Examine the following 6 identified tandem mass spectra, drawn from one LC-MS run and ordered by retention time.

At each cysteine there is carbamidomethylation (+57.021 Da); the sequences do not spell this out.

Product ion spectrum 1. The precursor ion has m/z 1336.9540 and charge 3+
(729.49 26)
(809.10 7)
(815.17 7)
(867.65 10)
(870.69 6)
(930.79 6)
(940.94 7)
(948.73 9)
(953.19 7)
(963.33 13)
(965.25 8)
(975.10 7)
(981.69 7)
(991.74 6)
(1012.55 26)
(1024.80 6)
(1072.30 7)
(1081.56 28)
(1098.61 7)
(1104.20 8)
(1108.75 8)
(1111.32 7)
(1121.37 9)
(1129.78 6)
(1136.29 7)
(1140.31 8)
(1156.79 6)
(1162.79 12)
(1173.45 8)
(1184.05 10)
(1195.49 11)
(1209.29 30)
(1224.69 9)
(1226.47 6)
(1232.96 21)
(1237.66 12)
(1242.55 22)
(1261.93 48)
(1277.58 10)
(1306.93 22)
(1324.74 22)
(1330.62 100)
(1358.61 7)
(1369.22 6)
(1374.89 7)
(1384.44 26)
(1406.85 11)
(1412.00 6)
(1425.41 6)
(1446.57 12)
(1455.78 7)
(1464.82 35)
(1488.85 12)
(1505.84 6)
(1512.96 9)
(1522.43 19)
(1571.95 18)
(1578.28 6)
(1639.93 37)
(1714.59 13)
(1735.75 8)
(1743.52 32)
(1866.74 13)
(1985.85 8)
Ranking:
  IISAHGCKVDNSSLTGESEPQTRSPDCTHDNPLETR, probability 0.90
Chemical formula: C162H262N52O63S2 | Error: +1.6 ppm | From protein: Sodium/potassium-transporting ATPase subunit alpha (ATP1A3, A0ABM5ETC5)
Fragment assignments:
(729.49 26) y6
(809.10 7) ?
(815.17 7) ?
(867.65 10) b8
(870.69 6) ?
(930.79 6) ?
(940.94 7) ?
(948.73 9) ?
(953.19 7) ?
(963.33 13) ?
(965.25 8) ?
(975.10 7) ?
(981.69 7) y8
(991.74 6) ?
(1012.55 26) y17^2
(1024.80 6) ?
(1072.30 7) ?
(1081.56 28) b10
(1098.61 7) ?
(1104.20 8) ?
(1108.75 8) ?
(1111.32 7) ?
(1121.37 9) ?
(1129.78 6) ?
(1136.29 7) ?
(1140.31 8) ?
(1156.79 6) b22^2
(1162.79 12) ?
(1173.45 8) ?
(1184.05 10) ?
(1195.49 11) b11
(1209.29 30) y32^3
(1224.69 9) y10-H2O
(1226.47 6) ?
(1232.96 21) y33^3
(1237.66 12) ?
(1242.55 22) y10
(1261.93 48) y34^3
(1277.58 10) ?
(1306.93 22) ?
(1324.74 22) ?
(1330.62 100) ?
(1358.61 7) ?
(1369.22 6) ?
(1374.89 7) ?
(1384.44 26) b26^2
(1406.85 11) ?
(1412.00 6) ?
(1425.41 6) ?
(1446.57 12) ?
(1455.78 7) ?
(1464.82 35) y26^2
(1488.85 12) ?
(1505.84 6) b28-H2O^2
(1512.96 9) ?
(1522.43 19) y27^2
(1571.95 18) y28^2
(1578.28 6) ?
(1639.93 37) ?
(1714.59 13) ?
(1735.75 8) y31-NH3^2 or y31-H2O^2
(1743.52 32) ?
(1866.74 13) ?
(1985.85 8) b19

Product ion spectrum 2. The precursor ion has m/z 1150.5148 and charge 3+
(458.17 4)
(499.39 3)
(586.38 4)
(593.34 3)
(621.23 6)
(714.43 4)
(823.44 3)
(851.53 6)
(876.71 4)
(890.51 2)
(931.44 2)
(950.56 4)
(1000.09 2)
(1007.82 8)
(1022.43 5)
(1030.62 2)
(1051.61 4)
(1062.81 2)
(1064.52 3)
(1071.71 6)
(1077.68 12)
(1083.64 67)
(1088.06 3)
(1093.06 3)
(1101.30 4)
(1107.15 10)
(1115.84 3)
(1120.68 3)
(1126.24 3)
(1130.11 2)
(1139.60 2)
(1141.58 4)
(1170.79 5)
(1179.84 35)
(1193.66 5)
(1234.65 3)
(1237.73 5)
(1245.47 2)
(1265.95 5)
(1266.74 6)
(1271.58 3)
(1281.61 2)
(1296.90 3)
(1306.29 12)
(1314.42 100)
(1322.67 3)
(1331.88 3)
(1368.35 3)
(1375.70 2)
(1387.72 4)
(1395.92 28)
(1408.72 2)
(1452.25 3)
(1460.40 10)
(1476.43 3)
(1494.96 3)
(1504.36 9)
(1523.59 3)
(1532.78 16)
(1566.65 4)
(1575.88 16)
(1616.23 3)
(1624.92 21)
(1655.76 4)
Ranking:
  MAPSGSEYPGDGSAESRDYVAENEVHQSPGGIR, probability 0.99
Chemical formula: C143H217N43O55S | Error: -0.0 ppm | From protein: Rabphilin-3A (RPH3A, A0A6J0UEG4)
Fragment assignments:
(458.17 4) ?
(499.39 3) y5
(586.38 4) y6
(593.34 3) ?
(621.23 6) ?
(714.43 4) y7
(823.44 3) b8
(851.53 6) y8
(876.71 4) ?
(890.51 2) ?
(931.44 2) ?
(950.56 4) y9
(1000.09 2) ?
(1007.82 8) ?
(1022.43 5) ?
(1030.62 2) ?
(1051.61 4) ?
(1062.81 2) ?
(1064.52 3) ?
(1071.71 6) ?
(1077.68 12) ?
(1083.64 67) y31^3
(1088.06 3) ?
(1093.06 3) ?
(1101.30 4) ?
(1107.15 10) y32^3
(1115.84 3) ?
(1120.68 3) ?
(1126.24 3) ?
(1130.11 2) ?
(1139.60 2) ?
(1141.58 4) ?
(1170.79 5) ?
(1179.84 35) y22^2
(1193.66 5) y11
(1234.65 3) ?
(1237.73 5) ?
(1245.47 2) ?
(1265.95 5) ?
(1266.74 6) ?
(1271.58 3) ?
(1281.61 2) ?
(1296.90 3) ?
(1306.29 12) ?
(1314.42 100) y25^2
(1322.67 3) y12
(1331.88 3) ?
(1368.35 3) ?
(1375.70 2) y13-H2O
(1387.72 4) ?
(1395.92 28) y26^2
(1408.72 2) ?
(1452.25 3) ?
(1460.40 10) y27^2
(1476.43 3) ?
(1494.96 3) ?
(1504.36 9) ?
(1523.59 3) b16
(1532.78 16) ?
(1566.65 4) ?
(1575.88 16) y30^2
(1616.23 3) ?
(1624.92 21) ?
(1655.76 4) y15

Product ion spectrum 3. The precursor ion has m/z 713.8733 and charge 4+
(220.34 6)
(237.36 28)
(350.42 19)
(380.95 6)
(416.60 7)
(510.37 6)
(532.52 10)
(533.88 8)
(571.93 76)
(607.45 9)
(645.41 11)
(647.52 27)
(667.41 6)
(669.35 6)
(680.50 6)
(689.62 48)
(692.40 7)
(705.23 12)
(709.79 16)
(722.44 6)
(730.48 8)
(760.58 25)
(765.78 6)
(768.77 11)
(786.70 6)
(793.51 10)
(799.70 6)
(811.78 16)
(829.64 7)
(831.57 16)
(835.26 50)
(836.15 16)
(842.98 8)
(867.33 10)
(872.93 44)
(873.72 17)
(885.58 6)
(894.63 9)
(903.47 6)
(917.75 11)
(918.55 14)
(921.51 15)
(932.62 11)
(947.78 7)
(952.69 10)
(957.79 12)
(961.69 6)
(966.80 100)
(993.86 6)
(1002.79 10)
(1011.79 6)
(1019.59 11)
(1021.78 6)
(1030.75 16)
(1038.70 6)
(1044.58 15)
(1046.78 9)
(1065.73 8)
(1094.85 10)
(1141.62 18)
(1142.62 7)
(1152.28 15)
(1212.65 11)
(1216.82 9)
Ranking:
  VHLAEDGAQPPSRLAAGYSTALDTAKGR, probability 0.99
Chemical formula: C122H198N38O41 | Error: +2.3 ppm | From protein: Microtubule-associated protein 6 (MAP6, A0A6J0V473)
Fragment assignments:
(220.34 6) ?
(237.36 28) b2
(350.42 19) b3
(380.95 6) y7^2
(416.60 7) y8^2
(510.37 6) ?
(532.52 10) y5
(533.88 8) ?
(571.93 76) ?
(607.45 9) ?
(645.41 11) ?
(647.52 27) y6
(667.41 6) ?
(669.35 6) ?
(680.50 6) ?
(689.62 48) ?
(692.40 7) ?
(705.23 12) ?
(709.79 16) prec-H2O^4
(722.44 6) b7
(730.48 8) ?
(760.58 25) y7
(765.78 6) ?
(768.77 11) y23^3 or b23-H2O^3
(786.70 6) ?
(793.51 10) b8
(799.70 6) ?
(811.78 16) y24^3
(829.64 7) ?
(831.57 16) y8
(835.26 50) y25^3
(836.15 16) ?
(842.98 8) ?
(867.33 10) ?
(872.93 44) y26^3
(873.72 17) ?
(885.58 6) ?
(894.63 9) ?
(903.47 6) b9-H2O
(917.75 11) b18^2
(918.55 14) ?
(921.51 15) b9
(932.62 11) y9
(947.78 7) ?
(952.69 10) ?
(957.79 12) y19-H2O^2
(961.69 6) ?
(966.80 100) y19^2
(993.86 6) ?
(1002.79 10) b20-H2O^2 or y10-NH3
(1011.79 6) b20^2
(1019.59 11) y10
(1021.78 6) y20-H2O^2
(1030.75 16) y20^2
(1038.70 6) ?
(1044.58 15) ?
(1046.78 9) ?
(1065.73 8) ?
(1094.85 10) y22^2 or b22-H2O^2
(1141.62 18) ?
(1142.62 7) ?
(1152.28 15) y23^2 or b23-H2O^2
(1212.65 11) ?
(1216.82 9) y24^2

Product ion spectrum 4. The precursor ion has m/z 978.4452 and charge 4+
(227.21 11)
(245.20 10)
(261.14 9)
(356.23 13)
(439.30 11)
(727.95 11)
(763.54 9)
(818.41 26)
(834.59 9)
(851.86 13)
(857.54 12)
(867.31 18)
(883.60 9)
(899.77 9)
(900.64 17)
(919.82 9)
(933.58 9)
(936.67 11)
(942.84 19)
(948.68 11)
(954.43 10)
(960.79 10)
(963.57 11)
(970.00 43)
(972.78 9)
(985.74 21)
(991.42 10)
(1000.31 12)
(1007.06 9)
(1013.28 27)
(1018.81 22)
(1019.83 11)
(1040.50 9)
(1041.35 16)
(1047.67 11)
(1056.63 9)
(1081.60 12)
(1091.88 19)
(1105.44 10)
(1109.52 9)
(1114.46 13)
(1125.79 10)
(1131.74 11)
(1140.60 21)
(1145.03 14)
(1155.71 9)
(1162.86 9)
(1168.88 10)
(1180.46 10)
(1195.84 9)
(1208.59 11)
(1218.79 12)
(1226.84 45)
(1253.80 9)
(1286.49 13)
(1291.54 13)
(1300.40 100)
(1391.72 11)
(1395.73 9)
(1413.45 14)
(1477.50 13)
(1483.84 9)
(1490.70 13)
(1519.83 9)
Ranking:
  YFECQPKYGAFVKPQHVTVGDFPEETYGLEDEM, probability 0.90
Chemical formula: C178H252N40O56S2 | Error: -0.6 ppm | From protein: Tubulin-folding cofactor B (TBCB, A0A6J0T9Z1)
Fragment assignments:
(227.21 11) ?
(245.20 10) ?
(261.14 9) y2-H2O
(356.23 13) ?
(439.30 11) ?
(727.95 11) ?
(763.54 9) ?
(818.41 26) ?
(834.59 9) ?
(851.86 13) ?
(857.54 12) ?
(867.31 18) b22^3
(883.60 9) ?
(899.77 9) b23^3
(900.64 17) ?
(919.82 9) ?
(933.58 9) ?
(936.67 11) ?
(942.84 19) ?
(948.68 11) ?
(954.43 10) ?
(960.79 10) ?
(963.57 11) ?
(970.00 43) ?
(972.78 9) ?
(985.74 21) b25^3
(991.42 10) b16^2
(1000.31 12) ?
(1007.06 9) ?
(1013.28 27) ?
(1018.81 22) ?
(1019.83 11) ?
(1040.50 9) b17^2
(1041.35 16) ?
(1047.67 11) ?
(1056.63 9) ?
(1081.60 12) ?
(1091.88 19) ?
(1105.44 10) ?
(1109.52 9) ?
(1114.46 13) ?
(1125.79 10) ?
(1131.74 11) b19-H2O^2
(1140.60 21) b19^2
(1145.03 14) ?
(1155.71 9) ?
(1162.86 9) ?
(1168.88 10) ?
(1180.46 10) ?
(1195.84 9) ?
(1208.59 11) ?
(1218.79 12) ?
(1226.84 45) b21^2
(1253.80 9) ?
(1286.49 13) ?
(1291.54 13) ?
(1300.40 100) b22^2
(1391.72 11) b11
(1395.73 9) ?
(1413.45 14) b24^2
(1477.50 13) ?
(1483.84 9) ?
(1490.70 13) b12
(1519.83 9) ?

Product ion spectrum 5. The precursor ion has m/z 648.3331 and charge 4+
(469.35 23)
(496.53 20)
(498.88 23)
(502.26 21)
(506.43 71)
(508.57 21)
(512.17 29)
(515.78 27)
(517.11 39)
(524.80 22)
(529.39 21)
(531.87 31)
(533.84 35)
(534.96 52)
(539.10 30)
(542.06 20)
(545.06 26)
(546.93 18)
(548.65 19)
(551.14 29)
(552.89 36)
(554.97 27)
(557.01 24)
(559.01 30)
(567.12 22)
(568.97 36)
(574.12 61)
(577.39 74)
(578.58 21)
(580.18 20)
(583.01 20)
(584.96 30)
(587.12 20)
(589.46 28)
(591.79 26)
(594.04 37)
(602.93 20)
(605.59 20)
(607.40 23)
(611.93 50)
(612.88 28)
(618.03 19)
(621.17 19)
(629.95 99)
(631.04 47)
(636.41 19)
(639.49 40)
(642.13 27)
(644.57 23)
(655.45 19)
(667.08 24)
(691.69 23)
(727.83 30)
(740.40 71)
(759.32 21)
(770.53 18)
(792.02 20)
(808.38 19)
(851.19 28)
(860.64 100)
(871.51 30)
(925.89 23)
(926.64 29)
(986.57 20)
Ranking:
  AGHGAGKPTAKVIEEASDMYAFIAR, probability 0.90
Chemical formula: C114H180N32O35S | Error: +0.9 ppm | From protein: Prolyl endopeptidase (PREP, A0A6J0SKL1)
Fragment assignments:
(469.35 23) ?
(496.53 20) ?
(498.88 23) ?
(502.26 21) ?
(506.43 71) y4
(508.57 21) ?
(512.17 29) ?
(515.78 27) ?
(517.11 39) ?
(524.80 22) ?
(529.39 21) ?
(531.87 31) ?
(533.84 35) ?
(534.96 52) ?
(539.10 30) ?
(542.06 20) ?
(545.06 26) ?
(546.93 18) ?
(548.65 19) ?
(551.14 29) ?
(552.89 36) ?
(554.97 27) ?
(557.01 24) ?
(559.01 30) ?
(567.12 22) ?
(568.97 36) ?
(574.12 61) b18^3
(577.39 74) y5
(578.58 21) y5+i
(580.18 20) ?
(583.01 20) ?
(584.96 30) ?
(587.12 20) ?
(589.46 28) ?
(591.79 26) ?
(594.04 37) ?
(602.93 20) ?
(605.59 20) ?
(607.40 23) ?
(611.93 50) ?
(612.88 28) ?
(618.03 19) ?
(621.17 19) ?
(629.95 99) ?
(631.04 47) ?
(636.41 19) ?
(639.49 40) ?
(642.13 27) ?
(644.57 23) ?
(655.45 19) ?
(667.08 24) ?
(691.69 23) ?
(727.83 30) ?
(740.40 71) y6
(759.32 21) ?
(770.53 18) ?
(792.02 20) ?
(808.38 19) ?
(851.19 28) ?
(860.64 100) b18^2
(871.51 30) y7
(925.89 23) ?
(926.64 29) ?
(986.57 20) y8

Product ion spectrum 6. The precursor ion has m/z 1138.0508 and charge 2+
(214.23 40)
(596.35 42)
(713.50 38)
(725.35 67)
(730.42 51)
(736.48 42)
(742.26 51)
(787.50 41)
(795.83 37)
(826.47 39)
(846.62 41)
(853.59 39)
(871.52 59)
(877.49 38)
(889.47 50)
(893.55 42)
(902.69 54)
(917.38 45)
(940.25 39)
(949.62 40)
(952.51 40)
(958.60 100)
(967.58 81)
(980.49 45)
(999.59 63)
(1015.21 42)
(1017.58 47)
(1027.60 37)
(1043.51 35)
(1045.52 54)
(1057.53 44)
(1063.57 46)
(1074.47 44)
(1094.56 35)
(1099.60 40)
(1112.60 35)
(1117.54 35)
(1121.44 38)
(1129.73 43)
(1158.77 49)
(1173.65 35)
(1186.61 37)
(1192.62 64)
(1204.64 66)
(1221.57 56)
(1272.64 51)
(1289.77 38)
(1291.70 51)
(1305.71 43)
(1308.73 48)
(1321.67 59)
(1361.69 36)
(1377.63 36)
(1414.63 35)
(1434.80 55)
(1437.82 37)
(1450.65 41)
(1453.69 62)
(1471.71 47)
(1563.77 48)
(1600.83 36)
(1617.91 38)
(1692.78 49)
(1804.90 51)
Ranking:
  QINQEEFKGFSYFGEELLP, probability 0.90
Chemical formula: C106H151N23O33 | Error: +1.1 ppm | From protein: Protein kinase C (PRKCE, A0ABM5FJ57)
Fragment assignments:
(214.23 40) a2
(596.35 42) b5-NH3
(713.50 38) ?
(725.35 67) b6-NH3
(730.42 51) ?
(736.48 42) ?
(742.26 51) b6
(787.50 41) ?
(795.83 37) ?
(826.47 39) ?
(846.62 41) ?
(853.59 39) ?
(871.52 59) ?
(877.49 38) ?
(889.47 50) b7
(893.55 42) ?
(902.69 54) ?
(917.38 45) ?
(940.25 39) ?
(949.62 40) ?
(952.51 40) ?
(958.60 100) ?
(967.58 81) y8
(980.49 45) ?
(999.59 63) b8-H2O
(1015.21 42) ?
(1017.58 47) b8
(1027.60 37) ?
(1043.51 35) ?
(1045.52 54) ?
(1057.53 44) ?
(1063.57 46) ?
(1074.47 44) ?
(1094.56 35) ?
(1099.60 40) ?
(1112.60 35) ?
(1117.54 35) ?
(1121.44 38) ?
(1129.73 43) ?
(1158.77 49) ?
(1173.65 35) ?
(1186.61 37) ?
(1192.62 64) ?
(1204.64 66) ?
(1221.57 56) b10
(1272.64 51) ?
(1289.77 38) ?
(1291.70 51) ?
(1305.71 43) ?
(1308.73 48) b11
(1321.67 59) ?
(1361.69 36) ?
(1377.63 36) ?
(1414.63 35) ?
(1434.80 55) ?
(1437.82 37) ?
(1450.65 41) ?
(1453.69 62) b12-H2O
(1471.71 47) b12
(1563.77 48) ?
(1600.83 36) b13-H2O
(1617.91 38) ?
(1692.78 49) ?
(1804.90 51) b15

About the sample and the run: Material from Pogona vitticeps was analysed. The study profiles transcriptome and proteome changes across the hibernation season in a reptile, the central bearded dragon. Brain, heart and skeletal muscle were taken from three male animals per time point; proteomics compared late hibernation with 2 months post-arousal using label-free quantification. Proteins were proteolysed with trypsin. Source instrument: Orbitrap Fusion Lumos. The fragment scans are low resolution (about ±0.5 m/z).